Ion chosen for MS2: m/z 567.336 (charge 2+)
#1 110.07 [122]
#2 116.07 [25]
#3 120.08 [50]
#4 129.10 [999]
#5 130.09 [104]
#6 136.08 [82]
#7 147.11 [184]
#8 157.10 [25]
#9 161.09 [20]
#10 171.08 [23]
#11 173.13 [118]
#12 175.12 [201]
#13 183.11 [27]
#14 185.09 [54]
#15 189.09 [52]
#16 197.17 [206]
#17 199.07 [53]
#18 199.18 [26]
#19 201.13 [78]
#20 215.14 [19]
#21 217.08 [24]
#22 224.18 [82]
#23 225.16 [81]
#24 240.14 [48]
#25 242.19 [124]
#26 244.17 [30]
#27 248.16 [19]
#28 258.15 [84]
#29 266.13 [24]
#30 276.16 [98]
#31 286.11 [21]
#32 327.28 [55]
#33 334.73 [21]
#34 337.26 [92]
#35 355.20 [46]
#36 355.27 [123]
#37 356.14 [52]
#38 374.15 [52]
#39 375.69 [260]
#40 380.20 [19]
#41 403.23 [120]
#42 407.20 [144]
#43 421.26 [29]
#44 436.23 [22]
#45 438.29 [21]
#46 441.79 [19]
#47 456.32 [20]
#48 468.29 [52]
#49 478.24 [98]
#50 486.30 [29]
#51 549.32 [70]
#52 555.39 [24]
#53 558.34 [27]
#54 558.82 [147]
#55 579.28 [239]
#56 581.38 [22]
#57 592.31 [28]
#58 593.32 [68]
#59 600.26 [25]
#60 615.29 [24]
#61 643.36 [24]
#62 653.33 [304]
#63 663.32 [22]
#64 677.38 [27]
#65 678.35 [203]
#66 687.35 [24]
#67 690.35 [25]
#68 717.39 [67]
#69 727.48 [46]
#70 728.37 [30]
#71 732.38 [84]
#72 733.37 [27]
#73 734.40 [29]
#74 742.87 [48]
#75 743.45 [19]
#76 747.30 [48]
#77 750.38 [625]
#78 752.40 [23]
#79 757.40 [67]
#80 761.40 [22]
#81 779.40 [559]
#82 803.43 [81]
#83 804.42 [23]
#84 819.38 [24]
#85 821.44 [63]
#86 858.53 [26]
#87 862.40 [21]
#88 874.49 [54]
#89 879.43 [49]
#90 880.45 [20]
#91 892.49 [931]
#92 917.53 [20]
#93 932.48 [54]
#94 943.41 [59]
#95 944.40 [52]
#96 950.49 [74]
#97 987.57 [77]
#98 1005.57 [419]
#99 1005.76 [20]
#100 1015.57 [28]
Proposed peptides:
- KLITVTAMEK	near certain, 99%
Formula: C50H92N12O15S; Calculated monoisotopic mass: 1132.6526 Da; Share of listed intensity explained: 55%; Protein: GATOR1 complex protein NPRL2 (NPRL2, Q8WTW4); Protein positions: 53-62; Protein's organism: Homo sapiens; Measured neutral mass: 1132.657 Da
What each peak is:
- 129.10: y1-H2O
- 130.09: y1-NH3
- 147.11: y1
- 173.13: internal TV-CO
- 183.11: internal TV-H2O
- 201.13: internal TV
- 215.14: internal IT
- 224.18: b2-H2O
- 225.16: b2-NH3
- 242.19: b2
- 258.15: y2-H2O
- 276.16: y2
- 327.28: a3
- 337.26: b3-H2O
- 355.27: b3
- 407.20: y3
- 456.32: b4
- 478.24: y4
- 555.39: b5
- 558.34: prec-H2O^2+
- 558.82: prec-NH3^2+
- 579.28: y5
- 678.35: y6
- 727.48: b7
- 761.40: y7-H2O
- 779.40: y7
- 892.49: y8
- 987.57: b9
- 1005.57: y9

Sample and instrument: Sample source (organism): Homo sapiens. Fragment ions were generated by HCD.